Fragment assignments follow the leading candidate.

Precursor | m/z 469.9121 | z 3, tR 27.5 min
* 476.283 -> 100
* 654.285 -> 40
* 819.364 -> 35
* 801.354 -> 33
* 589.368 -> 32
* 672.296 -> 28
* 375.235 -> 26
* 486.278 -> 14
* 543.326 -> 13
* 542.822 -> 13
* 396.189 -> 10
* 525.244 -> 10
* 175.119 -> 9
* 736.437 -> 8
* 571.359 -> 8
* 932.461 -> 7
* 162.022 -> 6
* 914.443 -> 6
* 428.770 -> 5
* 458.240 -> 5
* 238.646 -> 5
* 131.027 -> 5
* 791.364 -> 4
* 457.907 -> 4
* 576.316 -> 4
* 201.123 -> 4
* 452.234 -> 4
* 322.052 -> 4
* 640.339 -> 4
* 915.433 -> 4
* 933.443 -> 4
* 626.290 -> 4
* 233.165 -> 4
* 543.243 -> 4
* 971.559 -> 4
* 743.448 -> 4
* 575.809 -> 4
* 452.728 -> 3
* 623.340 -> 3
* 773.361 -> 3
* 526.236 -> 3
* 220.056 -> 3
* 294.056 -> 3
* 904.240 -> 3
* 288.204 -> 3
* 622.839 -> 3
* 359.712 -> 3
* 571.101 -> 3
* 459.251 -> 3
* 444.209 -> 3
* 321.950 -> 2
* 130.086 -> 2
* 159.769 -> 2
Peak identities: 175.119 = y(1) +R | 288.204 = y(2) +I | 375.235 = y(3) +S | 476.283 = y(4) +T | 238.646 = y(4)²⁺ | 589.368 = y(5) +L | 736.437 = y(6) +F | 575.809 = y(9)²⁺ +REE | 672.296 = b(5) | 819.364 = b(6) +F | 571.359 = y(5)-H2O | 359.712 = y(6)-H2O²⁺ | 525.244 = b(4)-H2O | 654.285 = b(5)-H2O | 801.354 = b(6)-H2O | 914.443 = b(7)-H2O | 791.364 = a(6) | 201.123 = SI internal | 576.316 = y(9)²⁺ 13C
Plausible peptides:
1) EQREEFLTSIR: 99%
Chemical formula: C60H98N18O21 | Precursor mass error: -0.7 ppm | Share of listed intensity explained: 69% | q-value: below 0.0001 | Order not fixed by the main ion series: E1-Q2, R3-E5

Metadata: Sampled organism(s): Ferrimicrobium acidiphilum DSM 19497. Conditions of this sample: strain: DSM 19497; material: cells. The proteins had been digested by trypsin. Which instrument and fragmentation? Orbitrap Fusion and HCD.